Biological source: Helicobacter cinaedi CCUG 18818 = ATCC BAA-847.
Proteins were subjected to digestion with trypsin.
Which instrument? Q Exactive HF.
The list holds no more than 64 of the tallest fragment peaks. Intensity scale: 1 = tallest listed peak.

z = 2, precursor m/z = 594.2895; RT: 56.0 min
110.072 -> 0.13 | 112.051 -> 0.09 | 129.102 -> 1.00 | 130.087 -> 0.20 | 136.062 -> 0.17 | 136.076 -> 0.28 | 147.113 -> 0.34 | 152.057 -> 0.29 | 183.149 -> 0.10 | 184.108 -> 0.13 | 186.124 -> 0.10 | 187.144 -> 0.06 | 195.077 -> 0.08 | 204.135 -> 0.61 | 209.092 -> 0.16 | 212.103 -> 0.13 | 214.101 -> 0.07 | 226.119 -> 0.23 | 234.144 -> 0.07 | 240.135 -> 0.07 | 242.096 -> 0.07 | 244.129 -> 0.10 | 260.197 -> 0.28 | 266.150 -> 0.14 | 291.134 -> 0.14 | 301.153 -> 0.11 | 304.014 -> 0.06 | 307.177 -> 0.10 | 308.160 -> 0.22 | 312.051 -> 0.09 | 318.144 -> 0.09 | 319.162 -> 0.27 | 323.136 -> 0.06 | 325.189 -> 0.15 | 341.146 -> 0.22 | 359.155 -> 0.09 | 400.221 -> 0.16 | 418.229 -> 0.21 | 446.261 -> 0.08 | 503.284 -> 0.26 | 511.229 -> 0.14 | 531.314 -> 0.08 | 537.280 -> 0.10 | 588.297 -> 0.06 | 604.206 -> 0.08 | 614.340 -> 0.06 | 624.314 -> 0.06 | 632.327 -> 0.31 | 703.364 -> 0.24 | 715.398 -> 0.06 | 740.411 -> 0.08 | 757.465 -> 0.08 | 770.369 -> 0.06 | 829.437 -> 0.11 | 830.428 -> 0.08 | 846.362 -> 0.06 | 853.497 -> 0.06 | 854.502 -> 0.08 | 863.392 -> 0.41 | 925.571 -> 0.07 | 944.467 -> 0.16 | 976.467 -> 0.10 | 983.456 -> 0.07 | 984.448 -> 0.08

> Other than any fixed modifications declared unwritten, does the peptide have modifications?
Yes, the peptide carries carbamidomethylation on C4.

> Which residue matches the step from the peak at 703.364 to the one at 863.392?
Gap: 160.028 | Match: cysteine (C) with carbamidomethylation | Residue mass: 160.031

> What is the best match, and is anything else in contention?
NPLC[Carbamidomethyl]AGEADLK
Match confidence: 99%
Next best: n/a

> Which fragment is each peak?
y1-18	129.102
y1-17	130.087
y1	147.113
a2	184.108
b2-17	195.077
b2	212.103
y2	260.197
b3-18	307.177
b3-17	308.160
b3	325.189
y4	446.261
y6	632.327
y7	703.364
y8-17	846.362
y8	863.392

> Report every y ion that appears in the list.
y1, y2, y4, y6, y7 and y8.

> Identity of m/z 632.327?
Assignment for m/z 632.327: y6, i.e. the last 6 residues (GEADLK), charge 1+.